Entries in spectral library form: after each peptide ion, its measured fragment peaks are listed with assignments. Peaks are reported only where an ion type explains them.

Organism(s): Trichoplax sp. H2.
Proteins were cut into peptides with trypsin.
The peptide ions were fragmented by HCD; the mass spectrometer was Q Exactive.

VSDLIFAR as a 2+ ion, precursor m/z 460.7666
-----
72.081  79% imm(V)
86.097  100% imm(L/I)
88.040  5% imm(D)
120.081  34% imm(F)
158.092  2% y1-NH3
159.112  14% a2
175.118  13% y1
187.107  7% b2
284.124  2% b3-H2O
302.134  4% b3
393.223  7% y3
506.307  7% y4
619.389  5% y5
734.417  5% y6
821.447  2% y7
-----
Estimated confidence: highly likely

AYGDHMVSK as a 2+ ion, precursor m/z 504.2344
-----
72.081  12% imm(V)
84.081  37% imm(K-NH3)
110.071  10% imm(H)
129.102  51% y1-H2O
130.086  13% y1-NH3
136.076  92% imm(Y)
147.113  22% y1
207.113  100% a2
234.144  22% y2
235.107  17% b2
310.115  9% int. GDH
333.216  3% y3
387.184  10% y7^2
441.155  14% int. GDHM
464.253  3% y4
468.715  21% y8^2
601.315  12% y5
773.360  28% y7
-----
Estimated confidence: almost certain

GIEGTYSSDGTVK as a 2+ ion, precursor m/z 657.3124
-----
102.055  26% imm(E)
129.102  37% y1-H2O
136.075  52% imm(Y)
143.118  100% a2
147.113  21% y1
171.112  49% b2
183.112  7% int. TV-H2O
201.124  31% int. TV
347.228  8% y3
404.248  6% y4
693.341  19% y7
856.403  20% y8
1014.462  22% y10
-----
Estimated confidence: almost certain